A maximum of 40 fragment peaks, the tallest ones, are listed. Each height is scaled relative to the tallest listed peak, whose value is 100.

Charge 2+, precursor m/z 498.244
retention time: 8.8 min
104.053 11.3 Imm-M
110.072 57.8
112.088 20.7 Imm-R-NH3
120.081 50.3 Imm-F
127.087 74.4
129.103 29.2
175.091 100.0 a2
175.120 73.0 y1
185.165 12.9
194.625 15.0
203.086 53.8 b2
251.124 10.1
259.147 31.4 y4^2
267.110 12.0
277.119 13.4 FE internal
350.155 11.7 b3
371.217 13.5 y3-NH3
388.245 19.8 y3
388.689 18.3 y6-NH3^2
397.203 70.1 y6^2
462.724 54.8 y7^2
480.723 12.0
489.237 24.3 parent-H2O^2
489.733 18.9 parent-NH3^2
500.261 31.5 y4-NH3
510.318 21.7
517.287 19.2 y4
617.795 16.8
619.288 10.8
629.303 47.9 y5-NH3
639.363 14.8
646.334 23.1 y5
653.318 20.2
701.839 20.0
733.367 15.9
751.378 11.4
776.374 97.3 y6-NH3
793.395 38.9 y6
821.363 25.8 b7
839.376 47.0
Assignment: AMFEEGRR
Estimated probability: 99%
Other possibilities: -
Modified residues: none | Calculated monoisotopic mass: 994.4654 Da | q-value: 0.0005 | From protein: Aminotransferase (DEACI_0575, A0A8S0WNT7) | Position in protein: 18-25 | Order taken from the database: G6-R7

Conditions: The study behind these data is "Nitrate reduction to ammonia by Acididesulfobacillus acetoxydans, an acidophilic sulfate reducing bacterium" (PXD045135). Sample from Acididesulfobacillus acetoxydans. The sample: strain: DSM 29876; material: cells; medium: anoxic basal medium with glycerol and yeast extract; time: mid-exponential phase; treatment: nitrate as electron acceptor (20 mM nitrate). The digest was prepared with trypsin. Acquired on Orbitrap Exploris 480 with HCD.